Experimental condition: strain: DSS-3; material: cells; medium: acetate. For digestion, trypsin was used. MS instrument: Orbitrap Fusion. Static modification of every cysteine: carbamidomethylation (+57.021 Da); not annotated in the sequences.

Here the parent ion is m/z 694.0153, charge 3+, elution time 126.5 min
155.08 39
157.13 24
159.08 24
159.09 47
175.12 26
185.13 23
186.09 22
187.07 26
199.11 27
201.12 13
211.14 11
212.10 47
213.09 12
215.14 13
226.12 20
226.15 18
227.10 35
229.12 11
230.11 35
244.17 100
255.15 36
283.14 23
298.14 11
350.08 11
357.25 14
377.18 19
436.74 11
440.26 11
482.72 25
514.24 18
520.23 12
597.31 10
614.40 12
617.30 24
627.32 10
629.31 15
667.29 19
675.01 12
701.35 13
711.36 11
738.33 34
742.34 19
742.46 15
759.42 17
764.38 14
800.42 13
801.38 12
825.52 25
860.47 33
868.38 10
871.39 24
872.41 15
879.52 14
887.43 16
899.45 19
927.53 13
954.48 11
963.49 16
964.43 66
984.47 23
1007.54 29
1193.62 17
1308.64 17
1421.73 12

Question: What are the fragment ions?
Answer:
244.17	y2+
212.10	b3+
159.09	W immonium
155.08	b2+
255.15	a4+
230.11	GAT internal
860.47	y7+
1007.54	y8+
283.14	b4+
226.12	PGA internal
899.45	y14++
377.18	TQF internal
226.15	y2-H2O+
759.42	y6+
1193.62	y9+
1308.64	y10+
887.43	b9+
963.49	y16++
357.25	y3+
675.01	y17+++
1421.73	y11+
711.36	y11++
954.48	y16-H2O++
597.31	y9++

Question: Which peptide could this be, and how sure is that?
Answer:
  GPGATQFLDWFTCNKLPK - 99%